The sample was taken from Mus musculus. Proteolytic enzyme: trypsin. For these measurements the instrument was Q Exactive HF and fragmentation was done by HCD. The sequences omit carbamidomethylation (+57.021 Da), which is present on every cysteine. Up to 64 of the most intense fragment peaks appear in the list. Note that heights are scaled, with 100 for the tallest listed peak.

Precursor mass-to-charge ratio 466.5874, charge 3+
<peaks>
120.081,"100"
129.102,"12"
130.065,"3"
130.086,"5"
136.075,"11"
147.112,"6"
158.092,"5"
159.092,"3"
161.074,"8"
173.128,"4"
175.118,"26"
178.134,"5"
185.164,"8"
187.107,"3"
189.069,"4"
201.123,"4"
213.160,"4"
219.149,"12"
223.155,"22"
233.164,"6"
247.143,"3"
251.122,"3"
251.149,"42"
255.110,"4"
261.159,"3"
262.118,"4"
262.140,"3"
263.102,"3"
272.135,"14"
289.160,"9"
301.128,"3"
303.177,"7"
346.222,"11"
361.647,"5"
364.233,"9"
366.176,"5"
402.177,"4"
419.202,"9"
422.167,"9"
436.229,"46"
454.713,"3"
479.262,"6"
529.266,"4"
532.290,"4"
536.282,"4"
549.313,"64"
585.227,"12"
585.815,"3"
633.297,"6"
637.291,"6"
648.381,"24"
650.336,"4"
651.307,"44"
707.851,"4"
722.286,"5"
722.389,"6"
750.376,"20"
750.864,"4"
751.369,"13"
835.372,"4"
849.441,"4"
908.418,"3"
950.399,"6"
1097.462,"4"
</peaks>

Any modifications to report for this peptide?
The answer is no.

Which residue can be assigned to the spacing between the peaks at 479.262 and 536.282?
Gap 57.020: glycine (G), residue mass 57.021.

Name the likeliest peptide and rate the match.
1. HLIDGDVVLFNR - 0.99

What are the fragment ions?
120.081: immonium F, 158.092: y1-NH3+, 175.118: y1+, 185.164: int. VL-CO, 213.160: int. VL, 223.155: a2+, 233.164: int. LF-CO, 251.149: b2+, 261.159: int. LF, 262.118: int. FN, 272.135: y2-NH3+, 289.160: y2+, 346.222: b3-H2O+, 364.233: b3+, 419.202: y3-NH3+, 436.229: y3+, 479.262: b4+, 532.290: y4-NH3+, 536.282: b5+, 549.313: y4+, 633.297: b6-H2O+, 648.381: y5+, 651.307: b6+, 750.376: b7+, 849.441: b8+
Likely also present: LGMFDLHYCDK [z=3] - 147.112: y1+, 262.140: y2+, 422.167: y3+, 722.286: y5+, 835.372: y6+, 950.399: y7+, 1097.462: y8+